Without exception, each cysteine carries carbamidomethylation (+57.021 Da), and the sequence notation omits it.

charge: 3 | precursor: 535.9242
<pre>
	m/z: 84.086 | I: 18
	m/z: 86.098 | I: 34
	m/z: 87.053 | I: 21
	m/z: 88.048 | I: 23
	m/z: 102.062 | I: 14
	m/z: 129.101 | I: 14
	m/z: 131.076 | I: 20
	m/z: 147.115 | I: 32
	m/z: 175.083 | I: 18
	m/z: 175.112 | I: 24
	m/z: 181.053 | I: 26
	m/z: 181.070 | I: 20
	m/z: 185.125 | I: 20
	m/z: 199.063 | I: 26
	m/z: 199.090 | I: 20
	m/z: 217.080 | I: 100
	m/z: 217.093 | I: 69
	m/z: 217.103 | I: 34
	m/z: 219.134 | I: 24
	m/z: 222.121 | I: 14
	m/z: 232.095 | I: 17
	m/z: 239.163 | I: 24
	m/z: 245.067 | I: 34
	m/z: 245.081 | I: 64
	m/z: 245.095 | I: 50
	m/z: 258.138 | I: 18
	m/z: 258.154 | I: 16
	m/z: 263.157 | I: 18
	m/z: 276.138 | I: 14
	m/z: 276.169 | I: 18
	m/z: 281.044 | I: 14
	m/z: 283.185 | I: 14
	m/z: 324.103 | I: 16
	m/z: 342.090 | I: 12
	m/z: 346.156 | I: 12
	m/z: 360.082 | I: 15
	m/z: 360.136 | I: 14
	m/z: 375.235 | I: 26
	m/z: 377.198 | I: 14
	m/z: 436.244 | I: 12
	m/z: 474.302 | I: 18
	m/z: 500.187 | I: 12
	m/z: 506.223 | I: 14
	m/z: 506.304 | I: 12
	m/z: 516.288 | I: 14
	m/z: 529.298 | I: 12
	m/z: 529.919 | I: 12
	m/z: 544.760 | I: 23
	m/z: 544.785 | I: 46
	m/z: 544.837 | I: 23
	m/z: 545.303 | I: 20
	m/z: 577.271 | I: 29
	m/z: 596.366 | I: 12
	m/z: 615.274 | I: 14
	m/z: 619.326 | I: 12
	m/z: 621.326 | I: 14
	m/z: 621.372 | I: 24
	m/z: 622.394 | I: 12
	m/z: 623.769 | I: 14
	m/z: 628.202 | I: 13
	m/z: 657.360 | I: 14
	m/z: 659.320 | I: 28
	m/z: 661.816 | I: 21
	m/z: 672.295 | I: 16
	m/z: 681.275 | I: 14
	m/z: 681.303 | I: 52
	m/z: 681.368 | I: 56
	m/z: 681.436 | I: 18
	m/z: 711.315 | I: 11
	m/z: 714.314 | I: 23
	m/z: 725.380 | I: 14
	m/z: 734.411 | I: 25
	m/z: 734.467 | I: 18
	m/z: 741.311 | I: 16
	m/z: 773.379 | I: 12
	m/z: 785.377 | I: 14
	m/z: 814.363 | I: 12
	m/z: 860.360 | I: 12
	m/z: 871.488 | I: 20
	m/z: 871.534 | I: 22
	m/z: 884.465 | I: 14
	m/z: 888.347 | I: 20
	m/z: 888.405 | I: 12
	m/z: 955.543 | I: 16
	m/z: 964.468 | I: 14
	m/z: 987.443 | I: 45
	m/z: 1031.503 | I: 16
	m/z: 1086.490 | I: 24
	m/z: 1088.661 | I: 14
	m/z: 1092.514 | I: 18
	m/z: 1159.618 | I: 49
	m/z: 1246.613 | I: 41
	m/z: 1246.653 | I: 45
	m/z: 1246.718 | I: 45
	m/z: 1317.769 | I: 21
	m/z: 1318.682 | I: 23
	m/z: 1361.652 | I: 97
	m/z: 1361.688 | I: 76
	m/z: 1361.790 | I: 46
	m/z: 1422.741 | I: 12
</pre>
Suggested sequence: DEDSAGCHLFVVEK, probability 0.99
Modifications: only the fixed ones | Precursor mass error: +22.8 ppm | Matched intensity: 31% | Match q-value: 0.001 | Neutral mass: 1604.751 Da
Marked peaks: y1 147.115, y2 276.169, y3 375.235, y4 474.302, y5 621.372, y6 734.467, y7 871.488, y7++ 436.244, y8 1031.503, y8++ 516.288, y9++ 544.785, y10 1159.618, y11 1246.613, y12 1361.652, y12++ 681.303, b2 245.081, y1-H2O 129.101, y2-H2O 258.138, b3-H2O 342.090, b5-H2O 500.187, a2 217.080, prec-H2O+++ 529.919, imm L/I 86.098

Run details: Peptides were produced with trypsin as the protease. Acquisition instrument: Orbitrap Fusion Lumos.